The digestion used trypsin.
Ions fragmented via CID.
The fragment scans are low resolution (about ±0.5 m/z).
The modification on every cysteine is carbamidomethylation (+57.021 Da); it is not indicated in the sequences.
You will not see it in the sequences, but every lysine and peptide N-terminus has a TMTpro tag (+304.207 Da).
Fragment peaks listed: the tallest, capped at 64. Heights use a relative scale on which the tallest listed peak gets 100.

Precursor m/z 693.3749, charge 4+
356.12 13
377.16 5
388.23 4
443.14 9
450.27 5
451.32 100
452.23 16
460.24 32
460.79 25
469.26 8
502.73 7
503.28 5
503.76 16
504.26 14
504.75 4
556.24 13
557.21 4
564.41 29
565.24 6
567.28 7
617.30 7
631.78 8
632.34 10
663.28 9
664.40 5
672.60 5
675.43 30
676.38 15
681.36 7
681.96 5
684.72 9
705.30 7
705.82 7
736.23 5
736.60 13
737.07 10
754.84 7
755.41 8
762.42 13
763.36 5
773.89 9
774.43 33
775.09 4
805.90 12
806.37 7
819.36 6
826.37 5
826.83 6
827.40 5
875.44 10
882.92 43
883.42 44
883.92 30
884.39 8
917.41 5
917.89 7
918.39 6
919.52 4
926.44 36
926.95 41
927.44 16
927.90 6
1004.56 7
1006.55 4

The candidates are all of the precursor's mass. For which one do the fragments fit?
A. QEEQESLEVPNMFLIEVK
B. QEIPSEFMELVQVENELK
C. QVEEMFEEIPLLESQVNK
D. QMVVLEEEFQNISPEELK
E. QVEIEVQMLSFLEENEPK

QMVVLEEEFQNISPEELK, labeled D.

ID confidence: 99%
Assignments: {"y1": 451.32, "y1 isotope": 452.23, "y5^2+": 460.24, "y6^2+": 503.76, "y2": 564.41, "y2 isotope": 565.24, "b3": 663.28, "b3 isotope": 664.40, "y3-H2O": 675.43, "y9^2+": 681.36, "b4": 762.42, "b4 isotope": 763.36, "b12^2+": 883.42, "b13^2+": 926.95, "b6": 1004.56, "y6": 1006.55}